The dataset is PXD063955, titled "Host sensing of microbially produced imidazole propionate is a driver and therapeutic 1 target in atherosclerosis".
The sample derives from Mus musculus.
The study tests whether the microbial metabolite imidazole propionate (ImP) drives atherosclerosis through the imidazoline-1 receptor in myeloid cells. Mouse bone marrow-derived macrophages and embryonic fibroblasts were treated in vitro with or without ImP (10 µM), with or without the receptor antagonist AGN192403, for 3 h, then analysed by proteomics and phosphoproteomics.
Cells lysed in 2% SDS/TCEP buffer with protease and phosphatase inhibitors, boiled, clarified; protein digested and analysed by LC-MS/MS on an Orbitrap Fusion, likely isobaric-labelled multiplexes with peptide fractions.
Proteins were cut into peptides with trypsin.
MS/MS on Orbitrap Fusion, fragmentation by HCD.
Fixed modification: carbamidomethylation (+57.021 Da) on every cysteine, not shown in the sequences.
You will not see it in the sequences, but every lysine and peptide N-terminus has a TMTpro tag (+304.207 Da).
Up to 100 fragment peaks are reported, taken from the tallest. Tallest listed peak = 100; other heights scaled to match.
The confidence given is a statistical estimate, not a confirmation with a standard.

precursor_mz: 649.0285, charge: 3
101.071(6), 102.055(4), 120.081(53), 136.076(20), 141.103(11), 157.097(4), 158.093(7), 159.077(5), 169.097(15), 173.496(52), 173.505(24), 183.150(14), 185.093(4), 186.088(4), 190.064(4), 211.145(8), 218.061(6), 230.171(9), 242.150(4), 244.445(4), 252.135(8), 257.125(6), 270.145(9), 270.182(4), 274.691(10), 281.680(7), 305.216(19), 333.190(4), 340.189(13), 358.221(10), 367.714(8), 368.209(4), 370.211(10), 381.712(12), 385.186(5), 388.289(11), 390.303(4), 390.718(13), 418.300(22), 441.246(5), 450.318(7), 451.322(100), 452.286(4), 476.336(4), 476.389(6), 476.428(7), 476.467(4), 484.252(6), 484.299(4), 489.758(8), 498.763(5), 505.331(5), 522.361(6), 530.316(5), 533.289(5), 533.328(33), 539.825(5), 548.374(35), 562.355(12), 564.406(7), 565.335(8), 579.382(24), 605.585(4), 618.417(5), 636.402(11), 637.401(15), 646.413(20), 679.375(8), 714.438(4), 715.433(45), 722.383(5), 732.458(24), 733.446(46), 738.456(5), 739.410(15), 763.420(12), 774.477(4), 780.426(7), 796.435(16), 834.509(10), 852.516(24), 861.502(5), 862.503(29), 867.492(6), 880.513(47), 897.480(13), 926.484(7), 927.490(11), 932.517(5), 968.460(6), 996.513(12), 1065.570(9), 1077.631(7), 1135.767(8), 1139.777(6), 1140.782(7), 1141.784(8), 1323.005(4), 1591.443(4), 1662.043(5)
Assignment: LN[Deamidated]ISFPATGCQK (confidence 99%)
Precursor error: +0.0 ppm | Share of listed intensity explained: 52% | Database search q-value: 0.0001 | Observed mass: 1944.064 Da
Fragment assignments: immonium Q = 101.071, immonium F = 120.081, int PA-CO = 141.103, int TG = 159.077, int PA = 169.097, int GC-CO = 190.064, int GC = 218.061, int PAT-H2O = 252.135, int PAT = 270.145, y(2)-NH3^2 = 281.680, cleaved tag = 305.216, y(3)^2 = 370.211, a(1) = 390.303, b(1) = 418.300, y(1) = 451.322, a(2) = 505.331, y(7)^2 = 533.289, b(2) = 533.328, y(2)-NH3 = 562.355, y(2) = 579.382, a(3) = 618.417, b(3) = 646.413, b(4)-H2O = 715.433, y(3)-NH3 = 722.383, b(4) = 733.446, y(3) = 739.410, y(4) = 796.435, a(5) = 852.516, b(5)-H2O = 862.503, b(5) = 880.513, y(5) = 897.480, y(7) = 1065.570